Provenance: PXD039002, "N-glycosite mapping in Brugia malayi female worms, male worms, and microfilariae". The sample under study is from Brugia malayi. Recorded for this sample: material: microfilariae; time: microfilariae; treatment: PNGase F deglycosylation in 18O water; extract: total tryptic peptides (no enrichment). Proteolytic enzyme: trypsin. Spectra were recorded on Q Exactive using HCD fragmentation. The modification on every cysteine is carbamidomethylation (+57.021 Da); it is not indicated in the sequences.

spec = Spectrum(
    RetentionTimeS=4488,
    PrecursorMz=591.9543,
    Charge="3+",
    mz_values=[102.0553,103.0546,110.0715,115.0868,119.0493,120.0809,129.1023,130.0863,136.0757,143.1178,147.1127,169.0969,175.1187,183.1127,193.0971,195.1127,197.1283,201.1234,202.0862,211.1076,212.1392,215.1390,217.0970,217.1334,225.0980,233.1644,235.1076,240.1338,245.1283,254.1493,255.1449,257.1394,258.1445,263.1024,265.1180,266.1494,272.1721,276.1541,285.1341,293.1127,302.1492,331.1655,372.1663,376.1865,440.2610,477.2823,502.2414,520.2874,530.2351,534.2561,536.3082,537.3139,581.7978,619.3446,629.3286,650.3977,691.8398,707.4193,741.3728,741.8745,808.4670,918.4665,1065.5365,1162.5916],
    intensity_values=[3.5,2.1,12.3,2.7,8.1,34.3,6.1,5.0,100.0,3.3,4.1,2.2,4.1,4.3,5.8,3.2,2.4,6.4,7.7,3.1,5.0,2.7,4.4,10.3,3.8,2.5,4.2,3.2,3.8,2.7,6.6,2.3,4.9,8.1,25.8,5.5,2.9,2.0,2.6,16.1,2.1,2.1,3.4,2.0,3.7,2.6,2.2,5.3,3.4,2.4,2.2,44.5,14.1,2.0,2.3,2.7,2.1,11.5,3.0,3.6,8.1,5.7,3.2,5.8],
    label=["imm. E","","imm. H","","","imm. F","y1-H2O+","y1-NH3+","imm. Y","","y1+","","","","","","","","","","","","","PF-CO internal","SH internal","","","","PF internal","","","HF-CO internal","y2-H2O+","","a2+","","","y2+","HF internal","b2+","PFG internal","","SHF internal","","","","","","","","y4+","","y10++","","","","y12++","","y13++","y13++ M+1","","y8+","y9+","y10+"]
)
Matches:
1) YEVGYPFGTSHFIEK (0.99)
Modified residues: none | Elemental formula: C85H116N18O24 | Calculated mass: 1772.8410 Da | Bonds covered: 8 of 14 | Source protein: Alpha-MPP (bma-mppa-1, A0A0K0IZK6) | Taxon: Brugia malayi | Measured neutral mass: 1772.841 Da | Order taken from the database: Y1-E2, G4-Y5, G8-H11, F12-I13